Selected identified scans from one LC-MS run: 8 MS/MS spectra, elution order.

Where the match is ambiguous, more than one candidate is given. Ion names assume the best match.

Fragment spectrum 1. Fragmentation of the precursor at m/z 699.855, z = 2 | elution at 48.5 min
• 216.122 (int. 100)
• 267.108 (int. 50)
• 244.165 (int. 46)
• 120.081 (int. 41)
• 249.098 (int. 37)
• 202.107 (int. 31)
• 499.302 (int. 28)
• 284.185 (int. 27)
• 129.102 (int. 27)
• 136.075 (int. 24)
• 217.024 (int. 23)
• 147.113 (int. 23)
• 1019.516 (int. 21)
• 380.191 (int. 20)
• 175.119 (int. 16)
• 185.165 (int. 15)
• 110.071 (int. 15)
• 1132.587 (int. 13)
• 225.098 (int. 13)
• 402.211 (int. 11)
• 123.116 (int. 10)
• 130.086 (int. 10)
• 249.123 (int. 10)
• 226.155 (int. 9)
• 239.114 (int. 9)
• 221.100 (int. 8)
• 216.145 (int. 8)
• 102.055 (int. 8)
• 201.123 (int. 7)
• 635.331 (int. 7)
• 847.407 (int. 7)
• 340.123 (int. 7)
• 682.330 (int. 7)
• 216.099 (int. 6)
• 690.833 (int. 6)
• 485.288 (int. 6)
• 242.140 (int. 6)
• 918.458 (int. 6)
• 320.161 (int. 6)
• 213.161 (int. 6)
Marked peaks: a1+ at 102.055, imm H at 110.071, imm F at 120.081, y1-H2O+ at 129.102, y1-NH3+ at 130.086, y1+ at 147.113, int. TN at 216.099, y2-H2O+ at 226.155, a2+ at 239.114, y2+ at 244.165, b2-H2O+ at 249.098, b2+ at 267.108, b3+ at 380.191, y11++ at 635.331, y8+ at 918.458, y9+ at 1019.516, y10+ at 1132.587
First choice: EHITNGFENLPK
Confidence in the match: 0.99
Bonds covered: 6 of 11; Residues the ladder does not order: N5-L10

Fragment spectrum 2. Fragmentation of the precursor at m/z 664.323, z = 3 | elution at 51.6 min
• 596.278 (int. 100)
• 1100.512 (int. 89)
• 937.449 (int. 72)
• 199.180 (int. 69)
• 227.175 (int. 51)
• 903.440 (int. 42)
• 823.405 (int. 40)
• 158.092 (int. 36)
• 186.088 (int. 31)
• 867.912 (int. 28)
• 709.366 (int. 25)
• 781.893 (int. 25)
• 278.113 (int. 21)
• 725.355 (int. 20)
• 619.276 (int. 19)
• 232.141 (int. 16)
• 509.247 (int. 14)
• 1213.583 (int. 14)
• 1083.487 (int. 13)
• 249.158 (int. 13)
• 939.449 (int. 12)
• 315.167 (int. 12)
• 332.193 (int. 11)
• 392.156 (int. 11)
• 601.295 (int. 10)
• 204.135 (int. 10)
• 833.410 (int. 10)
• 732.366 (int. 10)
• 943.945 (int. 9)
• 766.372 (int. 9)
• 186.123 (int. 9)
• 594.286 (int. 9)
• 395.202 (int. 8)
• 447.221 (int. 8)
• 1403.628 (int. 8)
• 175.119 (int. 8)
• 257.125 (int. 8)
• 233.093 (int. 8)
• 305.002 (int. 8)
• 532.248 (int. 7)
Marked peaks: a2+ at 158.092, b2+ at 186.088, y2-H2O+ at 186.123, y2+ at 204.135, b3+ at 257.125, y3-NH3+ at 315.167, y3+ at 332.193, y4+ at 447.221, y5+ at 594.286, y13++ at 725.355, y7+ at 766.372, y14++ at 781.893, y16++ at 867.912, y17++ at 903.440
First choice: NAAGDLPDRSEVTAFDQGK
Confidence in the match: 0.99
Bonds covered: 9 of 18; Residues the ladder does not order: N1-A2, G4-D5, P7-V12, T13-A14, G18-K19

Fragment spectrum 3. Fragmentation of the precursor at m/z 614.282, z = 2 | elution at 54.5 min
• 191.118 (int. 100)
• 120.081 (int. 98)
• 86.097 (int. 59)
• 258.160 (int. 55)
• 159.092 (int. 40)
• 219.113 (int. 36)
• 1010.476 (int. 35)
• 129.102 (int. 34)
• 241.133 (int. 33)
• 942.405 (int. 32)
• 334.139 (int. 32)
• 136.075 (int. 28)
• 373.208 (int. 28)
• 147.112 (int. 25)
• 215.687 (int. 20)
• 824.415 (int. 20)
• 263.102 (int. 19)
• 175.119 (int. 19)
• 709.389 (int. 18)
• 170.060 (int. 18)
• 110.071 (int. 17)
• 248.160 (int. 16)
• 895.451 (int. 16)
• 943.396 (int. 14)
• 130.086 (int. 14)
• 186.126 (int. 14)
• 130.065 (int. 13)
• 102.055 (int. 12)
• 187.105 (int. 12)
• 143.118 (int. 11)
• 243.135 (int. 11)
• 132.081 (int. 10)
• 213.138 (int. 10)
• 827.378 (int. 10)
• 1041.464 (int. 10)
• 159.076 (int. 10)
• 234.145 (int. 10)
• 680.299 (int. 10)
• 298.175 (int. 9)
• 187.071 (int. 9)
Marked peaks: imm E at 102.055, imm F at 120.081, y1-H2O+ at 129.102, y1-NH3+ at 130.086, y1+ at 147.112, imm W at 159.092, y2+ at 234.145, a2+ at 258.160, y7+ at 827.378, y8+ at 942.405, y9+ at 1041.464
First choice: WVDFTTDESK
Confidence in the match: 0.99
Bonds covered: 5 of 9; Residues the ladder does not order: F4-E8

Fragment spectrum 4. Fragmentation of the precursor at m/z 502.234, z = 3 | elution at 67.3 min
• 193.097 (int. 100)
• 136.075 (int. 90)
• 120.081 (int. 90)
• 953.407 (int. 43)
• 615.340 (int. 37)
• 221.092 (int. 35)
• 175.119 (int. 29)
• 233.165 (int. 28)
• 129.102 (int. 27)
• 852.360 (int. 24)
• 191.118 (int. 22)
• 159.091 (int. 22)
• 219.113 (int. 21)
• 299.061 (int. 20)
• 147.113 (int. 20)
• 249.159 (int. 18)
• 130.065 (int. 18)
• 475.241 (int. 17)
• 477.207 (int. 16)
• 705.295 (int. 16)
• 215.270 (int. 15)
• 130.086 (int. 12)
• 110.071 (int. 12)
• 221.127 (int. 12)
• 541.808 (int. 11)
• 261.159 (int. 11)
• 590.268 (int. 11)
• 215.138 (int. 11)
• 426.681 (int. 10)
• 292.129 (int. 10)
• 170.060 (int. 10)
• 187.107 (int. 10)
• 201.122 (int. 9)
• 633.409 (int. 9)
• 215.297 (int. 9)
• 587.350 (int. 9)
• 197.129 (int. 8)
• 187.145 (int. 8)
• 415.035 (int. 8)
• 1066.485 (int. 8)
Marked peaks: imm H at 110.071, imm F at 120.081, imm Y at 136.075, y1+ at 175.119, int. IT-CO at 187.145, int. AF-CO at 191.118, a2+ at 193.097, int. IT-H2O at 197.129, int. IT at 215.138, int. AF at 219.113, b2+ at 221.092, int. FI-CO at 233.165, int. FI at 261.159, b3+ at 292.129, y6++ at 426.681, y3+ at 475.241, y7++ at 477.207, y4+ at 590.268, y5+ at 705.295, y6+ at 852.360, y7+ at 953.407, y8+ at 1066.485
First choice: GYAFITFDDHYR
Confidence in the match: 0.99
Bonds covered: 9 of 11; Residues the ladder does not order: G1-Y2, H10-Y11

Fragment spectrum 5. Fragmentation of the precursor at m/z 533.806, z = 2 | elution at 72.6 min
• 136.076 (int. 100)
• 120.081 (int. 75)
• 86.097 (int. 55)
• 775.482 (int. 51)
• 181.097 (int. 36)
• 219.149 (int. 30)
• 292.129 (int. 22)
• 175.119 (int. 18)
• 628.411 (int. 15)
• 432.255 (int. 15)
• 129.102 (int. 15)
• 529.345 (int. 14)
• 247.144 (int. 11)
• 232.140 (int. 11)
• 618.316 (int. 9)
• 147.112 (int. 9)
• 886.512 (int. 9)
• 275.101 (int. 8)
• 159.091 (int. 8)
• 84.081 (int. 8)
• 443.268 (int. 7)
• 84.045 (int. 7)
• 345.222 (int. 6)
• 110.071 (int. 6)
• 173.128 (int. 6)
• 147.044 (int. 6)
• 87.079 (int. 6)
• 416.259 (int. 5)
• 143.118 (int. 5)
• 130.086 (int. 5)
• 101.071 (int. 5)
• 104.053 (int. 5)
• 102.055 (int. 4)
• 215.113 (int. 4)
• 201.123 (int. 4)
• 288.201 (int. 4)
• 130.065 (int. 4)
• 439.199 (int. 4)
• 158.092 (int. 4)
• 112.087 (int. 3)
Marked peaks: imm Q-NH3 at 84.045, imm L/I at 86.097, imm Q at 101.071, imm R-NH3 at 112.087, imm F at 120.081, imm Y at 136.076, y1-NH3+ at 158.092, y1+ at 175.119, int. FV-CO at 219.149, int. FV at 247.144, b2-NH3+ at 275.101, y2+ at 288.201, b2+ at 292.129, y3+ at 416.259, b3+ at 439.199, y4+ at 529.345, y5+ at 628.411, y6+ at 775.482, y7-NH3+ at 886.512
First choice: YQFVLQLR
Confidence in the match: 0.99
Bonds covered: 6 of 7; Residues the ladder does not order: Y1-Q2

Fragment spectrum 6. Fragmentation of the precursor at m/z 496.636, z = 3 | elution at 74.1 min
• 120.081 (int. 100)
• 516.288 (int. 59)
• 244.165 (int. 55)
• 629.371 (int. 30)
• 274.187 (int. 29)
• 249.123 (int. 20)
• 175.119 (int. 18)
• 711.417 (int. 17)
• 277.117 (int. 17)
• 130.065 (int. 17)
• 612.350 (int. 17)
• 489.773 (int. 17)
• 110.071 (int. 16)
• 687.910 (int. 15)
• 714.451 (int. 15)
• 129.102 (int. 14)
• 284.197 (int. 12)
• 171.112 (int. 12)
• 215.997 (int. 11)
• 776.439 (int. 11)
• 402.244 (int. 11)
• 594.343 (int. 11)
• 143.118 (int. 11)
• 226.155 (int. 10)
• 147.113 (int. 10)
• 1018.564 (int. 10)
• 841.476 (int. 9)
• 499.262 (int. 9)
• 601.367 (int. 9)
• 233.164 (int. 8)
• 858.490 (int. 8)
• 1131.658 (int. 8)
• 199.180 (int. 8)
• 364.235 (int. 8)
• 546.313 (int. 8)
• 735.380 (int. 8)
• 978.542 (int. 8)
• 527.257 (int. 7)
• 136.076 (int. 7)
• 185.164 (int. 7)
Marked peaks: imm H at 110.071, y1-H2O+ at 129.102, a2+ at 143.118, y1+ at 147.113, b2+ at 171.112, y2-H2O+ at 226.155, y2+ at 244.165, b3+ at 284.197, int. LLH at 364.235, y8++ at 489.773, y9++ at 546.313, y10-NH3++ at 594.343, y12++ at 687.910, y7+ at 841.476, y8+ at 978.542, b10+ at 1131.658
First choice: LGLLLHDQLQIPK
Confidence in the match: 0.99
Bonds covered: 9 of 12; Residues the ladder does not order: D7-Q10

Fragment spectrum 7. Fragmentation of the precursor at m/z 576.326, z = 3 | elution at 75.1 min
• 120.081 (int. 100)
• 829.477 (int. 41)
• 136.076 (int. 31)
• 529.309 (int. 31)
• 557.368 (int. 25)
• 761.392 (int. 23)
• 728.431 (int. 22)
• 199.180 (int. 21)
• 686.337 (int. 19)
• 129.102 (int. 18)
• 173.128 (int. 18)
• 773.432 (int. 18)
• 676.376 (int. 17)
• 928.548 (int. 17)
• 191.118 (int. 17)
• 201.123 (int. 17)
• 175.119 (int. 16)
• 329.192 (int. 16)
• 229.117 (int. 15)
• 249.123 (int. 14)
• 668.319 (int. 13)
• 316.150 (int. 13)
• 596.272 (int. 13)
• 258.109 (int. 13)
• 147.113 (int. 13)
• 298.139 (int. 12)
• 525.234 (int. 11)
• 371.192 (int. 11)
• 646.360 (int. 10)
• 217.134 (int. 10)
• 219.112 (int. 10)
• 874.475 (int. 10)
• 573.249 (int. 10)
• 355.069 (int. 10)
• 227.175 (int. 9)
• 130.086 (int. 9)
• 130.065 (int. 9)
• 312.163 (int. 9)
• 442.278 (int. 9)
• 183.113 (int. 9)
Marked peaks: y1-H2O+ at 129.102, y1-NH3+ at 130.086, y1+ at 147.113, a2+ at 201.123, b2+ at 229.117, b3-H2O+ at 298.139, b3+ at 316.150, int. IQE at 371.192, y5+ at 557.368, b6+ at 686.337, y7+ at 728.431, y8+ at 829.477, y9+ at 928.548
First choice: IDSIQEIVTGNPTVIK
Confidence in the match: 0.99
Bonds covered: 8 of 15; Residues the ladder does not order: I1-D2, I4-E6, G10-N11, P12-I15

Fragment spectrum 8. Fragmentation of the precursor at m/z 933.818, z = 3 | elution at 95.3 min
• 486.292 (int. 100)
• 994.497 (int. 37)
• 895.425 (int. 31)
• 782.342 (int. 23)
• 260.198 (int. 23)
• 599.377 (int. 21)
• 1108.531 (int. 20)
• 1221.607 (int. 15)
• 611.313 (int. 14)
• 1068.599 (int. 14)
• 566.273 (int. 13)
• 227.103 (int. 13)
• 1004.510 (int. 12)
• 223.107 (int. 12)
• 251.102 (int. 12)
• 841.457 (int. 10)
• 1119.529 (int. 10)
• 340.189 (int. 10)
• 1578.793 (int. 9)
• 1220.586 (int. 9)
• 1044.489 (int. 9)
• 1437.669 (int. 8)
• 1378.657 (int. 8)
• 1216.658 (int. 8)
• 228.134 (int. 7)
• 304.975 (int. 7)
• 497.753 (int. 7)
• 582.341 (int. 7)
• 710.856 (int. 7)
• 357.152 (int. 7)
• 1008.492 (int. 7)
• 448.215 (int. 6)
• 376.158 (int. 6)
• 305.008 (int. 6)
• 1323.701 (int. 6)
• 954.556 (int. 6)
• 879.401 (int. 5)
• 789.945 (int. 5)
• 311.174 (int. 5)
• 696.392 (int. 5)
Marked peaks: int. PE at 227.103, int. NL at 228.134, y2+ at 260.198, int. NNQ at 357.152, int. FNN at 376.158, b9++ at 448.215, y4+ at 486.292, b10++ at 497.753, b6+ at 566.273, y5-NH3+ at 582.341, y5+ at 599.377, b12++ at 611.313, b8+ at 782.342, b9+ at 895.425, y8+ at 954.556, b10+ at 994.497, b19++ at 1044.489, y9+ at 1068.599, b11+ at 1108.531, b12+ at 1221.607, b14+ at 1437.669, y13+ at 1578.793
First choice: HGATQASELVNLTDFFNNQILPELK
Confidence in the match: 0.99
Bonds covered: 13 of 24; Residues the ladder does not order: H1-A6, S7-E8, T13-D14, N18-Q19, P22-E23, L24-K25

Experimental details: enzyme=trypsin. The fragmentation method was HCD, and the measurements were made on Q Exactive HF-X.